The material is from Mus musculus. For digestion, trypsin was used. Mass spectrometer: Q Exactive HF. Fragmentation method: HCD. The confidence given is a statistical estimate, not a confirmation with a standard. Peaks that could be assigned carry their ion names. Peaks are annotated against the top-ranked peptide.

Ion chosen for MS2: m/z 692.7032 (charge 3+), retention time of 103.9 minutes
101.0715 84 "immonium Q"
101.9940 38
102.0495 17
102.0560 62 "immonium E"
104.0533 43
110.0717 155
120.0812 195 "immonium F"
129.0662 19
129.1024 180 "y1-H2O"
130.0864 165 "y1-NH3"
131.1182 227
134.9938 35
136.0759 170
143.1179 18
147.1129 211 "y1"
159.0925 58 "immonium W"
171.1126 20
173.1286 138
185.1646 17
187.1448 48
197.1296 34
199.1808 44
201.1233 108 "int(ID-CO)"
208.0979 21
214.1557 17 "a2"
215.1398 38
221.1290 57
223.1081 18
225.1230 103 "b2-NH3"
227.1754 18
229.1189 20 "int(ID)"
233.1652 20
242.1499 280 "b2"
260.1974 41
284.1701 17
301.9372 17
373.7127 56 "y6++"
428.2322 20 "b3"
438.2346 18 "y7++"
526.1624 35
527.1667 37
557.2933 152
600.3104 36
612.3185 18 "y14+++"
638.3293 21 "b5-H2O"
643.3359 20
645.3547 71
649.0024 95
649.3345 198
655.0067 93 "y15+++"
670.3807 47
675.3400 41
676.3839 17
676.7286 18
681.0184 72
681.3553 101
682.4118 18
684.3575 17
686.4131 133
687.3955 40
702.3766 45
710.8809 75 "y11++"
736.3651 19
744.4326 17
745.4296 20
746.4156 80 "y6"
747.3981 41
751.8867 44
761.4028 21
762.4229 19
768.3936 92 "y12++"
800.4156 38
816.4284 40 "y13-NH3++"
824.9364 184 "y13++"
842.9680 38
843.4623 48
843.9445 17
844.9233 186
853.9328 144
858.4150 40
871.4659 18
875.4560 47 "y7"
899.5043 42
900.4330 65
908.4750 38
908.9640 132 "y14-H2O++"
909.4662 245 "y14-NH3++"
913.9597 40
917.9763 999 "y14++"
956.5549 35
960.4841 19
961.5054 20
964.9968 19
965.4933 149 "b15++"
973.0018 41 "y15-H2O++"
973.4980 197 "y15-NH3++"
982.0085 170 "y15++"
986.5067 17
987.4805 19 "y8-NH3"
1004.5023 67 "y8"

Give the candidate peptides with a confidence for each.
IQWIDRFIEELRTNDK
Match confidence: 99%
Alternative assignments: none